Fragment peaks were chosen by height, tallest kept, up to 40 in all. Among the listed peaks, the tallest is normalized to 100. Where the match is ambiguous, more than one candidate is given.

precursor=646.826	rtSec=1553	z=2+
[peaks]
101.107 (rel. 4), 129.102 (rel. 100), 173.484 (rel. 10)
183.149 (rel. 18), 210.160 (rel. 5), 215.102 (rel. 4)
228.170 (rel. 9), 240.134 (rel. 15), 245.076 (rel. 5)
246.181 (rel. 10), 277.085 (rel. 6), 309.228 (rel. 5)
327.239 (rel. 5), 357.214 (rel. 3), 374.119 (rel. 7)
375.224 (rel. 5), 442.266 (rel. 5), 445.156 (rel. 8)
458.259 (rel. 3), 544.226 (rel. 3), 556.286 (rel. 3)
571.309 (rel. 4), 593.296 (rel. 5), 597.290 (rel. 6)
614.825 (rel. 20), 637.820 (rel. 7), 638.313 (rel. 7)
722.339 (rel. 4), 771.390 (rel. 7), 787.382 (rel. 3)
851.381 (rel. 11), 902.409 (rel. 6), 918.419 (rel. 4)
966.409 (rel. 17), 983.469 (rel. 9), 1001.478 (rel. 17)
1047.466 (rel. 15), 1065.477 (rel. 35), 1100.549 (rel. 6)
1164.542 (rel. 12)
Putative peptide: KVVDEEAM[Oxidation]EKV - near certain
Bonds covered: 9 of 10; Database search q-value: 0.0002; Source protein: Bifunctional peptidase and (3S)-lysyl hydroxylase JMJD7 (JMJD7, P0C870); Protein positions: 225-235; Protein's organism: Homo sapiens
Annotated peaks: y2 246.18, y3 375.22, y5 593.30, y6 722.34, y7 851.38, y8 966.41, y9 1065.48, y10 1164.54, b2 228.17, b3 327.24, b4 442.27, b5 571.31, b7 771.39, b8 918.42, b9 1047.47, y3-H2O 357.21, y4-CH4SO 458.26, y7-CH4SO 787.38, y8-CH4SO 902.41, y9-CH4SO 1001.48, y10-CH4SO 1100.55, b2-H2O 210.16, b3-H2O 309.23, b9-CH4SO 983.47, a1 101.11, precursor-CH4SO²⁺ 614.83, precursor-H2O²⁺ 637.82, precursor-NH3²⁺ 638.31, internal VD 215.10, internal DE 245.08, internal M[Oxidation]E 277.09, internal DEE 374.12, internal DEEA 445.16

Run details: The sample was sourced from Homo sapiens. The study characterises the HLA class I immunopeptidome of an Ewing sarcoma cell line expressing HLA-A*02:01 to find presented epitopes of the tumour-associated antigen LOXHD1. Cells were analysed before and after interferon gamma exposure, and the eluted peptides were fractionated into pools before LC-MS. Experimental condition: run type: fraction series; strain: SK-N-MC expressing HLA-A*02:01; material: cells; health: Ewing sarcoma; treatment: interferon gamma; dose: 100 IU/mL; time: 24 h; extract: HLA class I peptides (bb7.2 immunoprecipitation); fraction: 4. A protease was not used on the sample before the peptides were measured. Fragmentation: HCD; instrument: Orbitrap Fusion.